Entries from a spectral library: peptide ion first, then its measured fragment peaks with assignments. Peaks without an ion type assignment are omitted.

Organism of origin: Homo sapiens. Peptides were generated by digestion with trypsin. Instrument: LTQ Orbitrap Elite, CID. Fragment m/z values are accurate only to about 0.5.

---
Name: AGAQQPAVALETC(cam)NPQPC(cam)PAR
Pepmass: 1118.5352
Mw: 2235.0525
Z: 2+
mz: [503.26, 600.28, 601.24, 723.67, 825.51, 826.53, 890.93, 907.55, 939.59, 955.10, 1200.60, 1329.70, 1330.69, 1411.73, 1412.76, 1442.80, 1513.82, 1514.87, 1781.04, 1781.99]
intensity: [12, 42, 15, 19, 43, 24, 22, 21, 46, 16, 28, 42, 23, 24, 16, 50, 100, 44, 50, 36]
annotation: ["y4", "y5", "y5 M+1", "b8", "y7", "y7 M+1", "y16 2+", "b10", "y8", "y17 2+", "y10", "y11", "y11 M+1", "b14", "b14 M+1", "y12", "y13", "y13 M+1", "y16", "y16 M+1"]
Confidence: near certain, 99%